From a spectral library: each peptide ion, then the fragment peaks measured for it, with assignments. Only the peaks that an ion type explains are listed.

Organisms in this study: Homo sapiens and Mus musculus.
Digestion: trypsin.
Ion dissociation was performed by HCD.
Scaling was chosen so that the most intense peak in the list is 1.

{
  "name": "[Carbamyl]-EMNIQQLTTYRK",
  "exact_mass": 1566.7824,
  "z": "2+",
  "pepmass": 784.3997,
  "ions": [
  {"mz": 112.087, "intensity": 0.10, "ion": "imm(R-17)"},
  {"mz": 129.102, "intensity": 1.00, "ion": "y1-18"},
  {"mz": 130.087, "intensity": 0.28, "ion": "y1-17"},
  {"mz": 136.075, "intensity": 0.41, "ion": "imm(Y)"},
  {"mz": 145.061, "intensity": 0.10, "ion": "a1"},
  {"mz": 147.113, "intensity": 0.45, "ion": "y1"},
  {"mz": 173.057, "intensity": 0.28, "ion": "b1"},
  {"mz": 418.142, "intensity": 0.23, "ion": "b3"},
  {"mz": 531.232, "intensity": 0.16, "ion": "b4"},
  {"mz": 575.836, "intensity": 0.12, "ion": "y9^2+"},
  {"mz": 668.374, "intensity": 0.27, "ion": "y5"},
  {"mz": 698.376, "intensity": 0.11, "ion": "y11^2+"},
  {"mz": 775.890, "intensity": 0.15, "ion": "precursor-17^2+"},
  {"mz": 909.519, "intensity": 0.31, "ion": "y7"},
  {"mz": 1037.578, "intensity": 0.62, "ion": "y8"},
  {"mz": 1150.655, "intensity": 0.15, "ion": "y9"}
]
}
Assignment confidence: good, 90%

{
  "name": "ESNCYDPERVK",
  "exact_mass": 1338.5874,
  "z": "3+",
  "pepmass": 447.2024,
  "ions": [
  {"mz": 129.102, "intensity": 0.19, "ion": "y1-18"},
  {"mz": 130.086, "intensity": 0.12, "ion": "y1-17"},
  {"mz": 136.076, "intensity": 0.29, "ion": "imm(Y)"},
  {"mz": 147.113, "intensity": 0.17, "ion": "y1"},
  {"mz": 184.072, "intensity": 0.03, "ion": "int SN-18"},
  {"mz": 189.087, "intensity": 0.07, "ion": "a2"},
  {"mz": 190.064, "intensity": 0.07, "ion": "int NC-28"},
  {"mz": 199.071, "intensity": 0.15, "ion": "b2-18"},
  {"mz": 202.082, "intensity": 0.07, "ion": "int SN"},
  {"mz": 218.059, "intensity": 0.09, "ion": "int NC"},
  {"mz": 239.084, "intensity": 0.13, "ion": "int CY-28"},
  {"mz": 251.102, "intensity": 0.06, "ion": "int YD-28"},
  {"mz": 267.078, "intensity": 0.05, "ion": "int CY"},
  {"mz": 279.097, "intensity": 0.06, "ion": "int YD"},
  {"mz": 305.686, "intensity": 0.04, "ion": "y5-18^2+"},
  {"mz": 313.113, "intensity": 0.10, "ion": "b3-18"},
  {"mz": 314.692, "intensity": 1.00, "ion": "y5^2+"},
  {"mz": 372.206, "intensity": 0.14, "ion": "y6^2+"},
  {"mz": 402.282, "intensity": 0.06, "ion": "y3"},
  {"mz": 416.123, "intensity": 0.05, "ion": "b4-18"},
  {"mz": 453.736, "intensity": 0.07, "ion": "y7^2+"},
  {"mz": 505.242, "intensity": 0.12, "ion": "y8^2+"},
  {"mz": 531.325, "intensity": 0.13, "ion": "y4"},
  {"mz": 553.750, "intensity": 0.12, "ion": "y9-17^2+"},
  {"mz": 562.263, "intensity": 0.06, "ion": "y9^2+"},
  {"mz": 597.267, "intensity": 0.06, "ion": "y10-17^2+"},
  {"mz": 610.366, "intensity": 0.03, "ion": "y5-18"},
  {"mz": 611.353, "intensity": 0.04, "ion": "y5-17"},
  {"mz": 628.377, "intensity": 0.85, "ion": "y5"},
  {"mz": 743.403, "intensity": 0.22, "ion": "y6"},
  {"mz": 906.466, "intensity": 0.07, "ion": "y7"},
  {"mz": 1009.467, "intensity": 0.04, "ion": "y8"}
]
}
Assignment confidence: firm, 99%